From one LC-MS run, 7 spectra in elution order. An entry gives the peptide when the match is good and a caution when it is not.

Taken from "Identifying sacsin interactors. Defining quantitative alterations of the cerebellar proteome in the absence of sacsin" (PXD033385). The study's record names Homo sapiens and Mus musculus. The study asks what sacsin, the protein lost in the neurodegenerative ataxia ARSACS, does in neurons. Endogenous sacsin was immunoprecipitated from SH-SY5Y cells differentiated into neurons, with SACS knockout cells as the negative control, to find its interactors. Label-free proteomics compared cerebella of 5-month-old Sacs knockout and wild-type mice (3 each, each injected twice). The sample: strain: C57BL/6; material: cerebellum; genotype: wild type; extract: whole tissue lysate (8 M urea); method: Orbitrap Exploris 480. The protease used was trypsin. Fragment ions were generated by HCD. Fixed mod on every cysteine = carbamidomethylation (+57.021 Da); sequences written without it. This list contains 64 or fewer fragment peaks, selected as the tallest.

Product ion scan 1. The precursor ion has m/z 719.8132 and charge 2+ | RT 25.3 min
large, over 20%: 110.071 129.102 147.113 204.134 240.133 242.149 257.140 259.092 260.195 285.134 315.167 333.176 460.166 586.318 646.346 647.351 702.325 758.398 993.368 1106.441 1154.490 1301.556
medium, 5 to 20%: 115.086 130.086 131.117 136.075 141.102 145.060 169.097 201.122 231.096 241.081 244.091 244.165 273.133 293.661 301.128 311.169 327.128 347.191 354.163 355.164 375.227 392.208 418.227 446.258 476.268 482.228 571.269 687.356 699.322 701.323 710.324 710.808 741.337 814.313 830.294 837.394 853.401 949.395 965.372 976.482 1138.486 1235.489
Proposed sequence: no peptide assigned

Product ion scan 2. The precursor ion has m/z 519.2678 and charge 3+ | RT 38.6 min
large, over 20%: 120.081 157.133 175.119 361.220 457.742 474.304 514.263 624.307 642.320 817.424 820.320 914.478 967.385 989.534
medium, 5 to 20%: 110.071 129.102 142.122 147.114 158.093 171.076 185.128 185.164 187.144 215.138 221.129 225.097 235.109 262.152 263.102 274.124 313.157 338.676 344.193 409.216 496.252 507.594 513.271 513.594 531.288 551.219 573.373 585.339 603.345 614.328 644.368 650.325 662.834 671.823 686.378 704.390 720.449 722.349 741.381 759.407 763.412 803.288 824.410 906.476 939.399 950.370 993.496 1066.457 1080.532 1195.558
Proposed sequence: ERLDQPMT[Dehydrated]EIVSR
Confidence: leaning
Peak annotations:
  175.12 y1+
  262.15 y2+
  361.22 y3+
  474.30 y4+
  603.35 y5+
  686.38 y6+
  817.42 y7+
  409.22 y7++
  914.48 y8+
  457.74 y8++
  514.26 b4+
  642.32 b5+
  158.09 y1-NH3+
  344.19 y3-NH3+
  585.34 y5-H2O+
  496.25 b4-H2O+
  624.31 b5-H2O+
  722.35 b6-NH3+
  614.33 a5+
  513.27 precursor-H2O+++
  513.59 precursor-NH3+++

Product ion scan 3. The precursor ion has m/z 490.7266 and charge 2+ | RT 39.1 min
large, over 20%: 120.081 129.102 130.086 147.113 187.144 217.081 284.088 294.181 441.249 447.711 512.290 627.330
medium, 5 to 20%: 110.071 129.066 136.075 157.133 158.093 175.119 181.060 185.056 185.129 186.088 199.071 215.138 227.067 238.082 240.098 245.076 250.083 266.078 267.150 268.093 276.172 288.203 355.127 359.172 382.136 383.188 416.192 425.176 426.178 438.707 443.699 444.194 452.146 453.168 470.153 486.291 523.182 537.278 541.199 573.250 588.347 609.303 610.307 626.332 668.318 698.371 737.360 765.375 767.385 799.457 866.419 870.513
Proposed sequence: DE[Dehydrated]GANAFFK
Confidence: tentative
Also possible: D[Dehydrated]EGANAFFK, tentative
The fragments leave the site open.
Peak annotations for the first candidate:
  147.11 y1+
  294.18 y2+
  441.25 y3+
  512.29 y4+
  626.33 y5+
  227.07 b2+
  284.09 b3+
  355.13 b4+
  129.10 y1-H2O+
  130.09 y1-NH3+
  276.17 y2-H2O+
  609.30 y5-NH3+
  737.36 y7-NH3+
  266.08 b3-H2O+
  452.15 b5-NH3+
  523.18 b6-NH3+
  199.07 a2+
  129.07 int GA
  158.09 int AN-CO
  186.09 int AN
  240.10 int E[Dehydrated]GA
  120.08 immonium F

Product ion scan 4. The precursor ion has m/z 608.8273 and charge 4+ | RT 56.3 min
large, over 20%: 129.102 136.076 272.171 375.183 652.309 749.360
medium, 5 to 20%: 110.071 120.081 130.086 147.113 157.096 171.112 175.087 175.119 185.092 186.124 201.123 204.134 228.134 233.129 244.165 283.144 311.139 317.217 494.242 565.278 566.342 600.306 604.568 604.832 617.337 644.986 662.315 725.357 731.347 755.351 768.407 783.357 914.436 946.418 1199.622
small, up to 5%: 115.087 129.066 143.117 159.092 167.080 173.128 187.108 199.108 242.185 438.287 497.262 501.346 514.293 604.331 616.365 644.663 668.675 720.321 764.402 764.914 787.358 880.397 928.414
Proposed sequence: no peptide assigned

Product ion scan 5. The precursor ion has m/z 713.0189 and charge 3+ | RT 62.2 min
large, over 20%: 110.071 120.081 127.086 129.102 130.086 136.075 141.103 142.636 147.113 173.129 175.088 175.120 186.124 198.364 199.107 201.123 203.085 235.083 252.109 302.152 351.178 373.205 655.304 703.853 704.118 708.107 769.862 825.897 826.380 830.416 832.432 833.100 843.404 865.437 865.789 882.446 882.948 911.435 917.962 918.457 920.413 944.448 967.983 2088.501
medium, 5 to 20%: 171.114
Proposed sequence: AMVALIDVFHQ[Deamidated]YSGREGDK
Confidence: leaning
Also possible: AMVALIDVFHQYSGREGDK isolated at M+1, doubtful
Deamidation and a 13C precursor both add about 1 Da.
Peak annotations for the first candidate:
  147.11 y1+
  911.44 y8+
  769.86 y13++
  826.38 y14++
  882.95 y15++
  918.46 y16++
  967.98 y17++
  203.09 b2+
  302.15 b3+
  129.10 y1-H2O+
  130.09 y1-NH3+
  175.09 a2+
  110.07 immonium H
  120.08 immonium F
  136.08 immonium Y

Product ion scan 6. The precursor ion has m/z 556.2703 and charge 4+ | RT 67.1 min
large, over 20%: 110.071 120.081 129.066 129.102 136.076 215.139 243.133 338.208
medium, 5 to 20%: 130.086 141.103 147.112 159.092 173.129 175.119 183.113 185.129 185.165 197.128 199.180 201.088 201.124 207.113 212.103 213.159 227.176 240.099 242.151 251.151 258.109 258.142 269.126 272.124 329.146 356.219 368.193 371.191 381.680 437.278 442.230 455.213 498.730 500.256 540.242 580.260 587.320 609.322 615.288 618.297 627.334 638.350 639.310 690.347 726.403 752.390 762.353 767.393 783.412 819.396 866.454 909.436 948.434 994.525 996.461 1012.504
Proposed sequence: Q[Deamidated]QILHSEEFLSFFDHSTR
Confidence: leaning
Also possible: QQ[Deamidated]ILHSEEFLSFFDHSTR, doubtful; QQILHSEEFLSFFDHSTR isolated at M+1, doubtful
Peak annotations for the first candidate:
  175.12 y1+
  500.26 y4+
  615.29 y5+
  762.35 y6+
  381.68 y6++
  909.44 y7+
  455.21 y7++
  996.46 y8+
  498.73 y8++
  580.26 y14+++
  258.11 b2+
  371.19 b3+
  240.10 b2-H2O+
  690.35 b6-H2O+
  819.40 b7-H2O+
  948.43 b8-H2O+
  110.07 immonium H
  120.08 immonium F

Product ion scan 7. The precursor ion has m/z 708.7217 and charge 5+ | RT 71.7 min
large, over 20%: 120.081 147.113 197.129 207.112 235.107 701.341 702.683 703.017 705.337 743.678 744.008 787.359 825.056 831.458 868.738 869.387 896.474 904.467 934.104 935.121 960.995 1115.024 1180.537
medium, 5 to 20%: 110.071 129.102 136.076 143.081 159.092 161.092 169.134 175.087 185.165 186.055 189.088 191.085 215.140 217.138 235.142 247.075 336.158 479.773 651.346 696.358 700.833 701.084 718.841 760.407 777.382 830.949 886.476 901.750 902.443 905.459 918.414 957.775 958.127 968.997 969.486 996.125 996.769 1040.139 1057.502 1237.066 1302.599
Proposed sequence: SFTSMDAPVMIMN[Deamidated]GKDEMHDVEDELAQRVSR
Confidence: fairly confident
Peak annotations:
  479.77 y8++
  651.35 y11++
  777.38 y13++
  1057.50 y18++
  705.34 y18+++
  1115.02 y19++
  743.68 y19+++
  787.36 y20+++
  1237.07 y21++
  825.06 y21+++
  1302.60 y22++
  868.74 y22+++
  901.75 y23+++
  934.10 y24+++
  957.78 y25+++
  996.13 y26+++
  235.11 b2+
  336.16 b3+
  1180.54 b11+
  918.41 b9-H2O+
  207.11 a2+
  161.09 int TS-CO
  169.13 int PV-CO
  189.09 int TS
  197.13 int PV
  247.08 int MD
  110.07 immonium H
  120.08 immonium F
  744.01 y19+++ M+1